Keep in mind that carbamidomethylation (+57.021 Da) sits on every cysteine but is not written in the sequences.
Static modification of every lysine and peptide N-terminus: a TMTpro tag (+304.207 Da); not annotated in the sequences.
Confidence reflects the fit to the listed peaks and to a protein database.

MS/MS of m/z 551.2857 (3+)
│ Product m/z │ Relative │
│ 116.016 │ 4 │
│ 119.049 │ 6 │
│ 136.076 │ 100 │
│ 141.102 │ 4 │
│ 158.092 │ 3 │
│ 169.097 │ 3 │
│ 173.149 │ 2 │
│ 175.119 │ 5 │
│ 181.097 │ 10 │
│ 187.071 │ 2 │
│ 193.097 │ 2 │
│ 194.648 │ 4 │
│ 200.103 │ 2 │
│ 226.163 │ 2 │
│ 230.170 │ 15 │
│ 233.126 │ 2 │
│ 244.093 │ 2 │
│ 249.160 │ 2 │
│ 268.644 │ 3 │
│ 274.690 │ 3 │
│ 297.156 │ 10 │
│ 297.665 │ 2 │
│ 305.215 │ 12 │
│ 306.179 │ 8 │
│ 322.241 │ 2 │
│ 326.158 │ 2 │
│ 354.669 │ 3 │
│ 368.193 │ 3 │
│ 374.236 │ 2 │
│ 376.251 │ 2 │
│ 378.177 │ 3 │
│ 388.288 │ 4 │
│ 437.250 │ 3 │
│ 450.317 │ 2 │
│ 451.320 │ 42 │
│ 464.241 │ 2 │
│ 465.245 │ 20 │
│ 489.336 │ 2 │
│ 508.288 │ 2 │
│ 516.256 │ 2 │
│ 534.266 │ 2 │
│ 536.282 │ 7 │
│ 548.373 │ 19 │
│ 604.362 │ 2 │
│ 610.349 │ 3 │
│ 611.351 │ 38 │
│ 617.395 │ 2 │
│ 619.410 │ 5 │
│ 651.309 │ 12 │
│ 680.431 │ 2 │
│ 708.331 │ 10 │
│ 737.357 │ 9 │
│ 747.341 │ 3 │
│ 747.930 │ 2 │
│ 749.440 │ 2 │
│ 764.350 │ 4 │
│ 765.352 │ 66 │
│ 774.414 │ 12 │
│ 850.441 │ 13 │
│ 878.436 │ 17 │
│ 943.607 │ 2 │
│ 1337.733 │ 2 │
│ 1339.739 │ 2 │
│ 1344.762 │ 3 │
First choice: CADGGLYCK (prob. 99%)
Mods: only the fixed ones
Mass error: -0.1 ppm
Matched intensity: 71%
Bond coverage: 8 of 8
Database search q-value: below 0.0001
Organism: Homo sapiens
Observed mass: 1650.835 Da
Stretches of unproven order: none
Peak assignments:
ion	m/z
imm Y	136.08
int AD	187.07
y1++	226.16
int ADG	244.09
y2-NH3++	297.67
intact tag	305.22
y2++	306.18
a1	437.25
y1	451.32
b1	465.25
a2	508.29
b2	536.28
y2	611.35
b3	651.31
b4	708.33
a5	737.36
b5-H2O	747.34
b5	765.35
y3	774.41
a6	850.44
b6	878.44

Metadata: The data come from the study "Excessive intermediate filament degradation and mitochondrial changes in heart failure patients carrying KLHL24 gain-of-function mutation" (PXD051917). The sample under study is from Homo sapiens. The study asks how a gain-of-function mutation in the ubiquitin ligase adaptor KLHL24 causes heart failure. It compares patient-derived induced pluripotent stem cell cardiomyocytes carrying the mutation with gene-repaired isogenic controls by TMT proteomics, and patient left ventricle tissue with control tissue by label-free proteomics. Proteins were subjected to digestion with trypsin. Peptides were fragmented with HCD and the spectra were recorded on Orbitrap Exploris 480.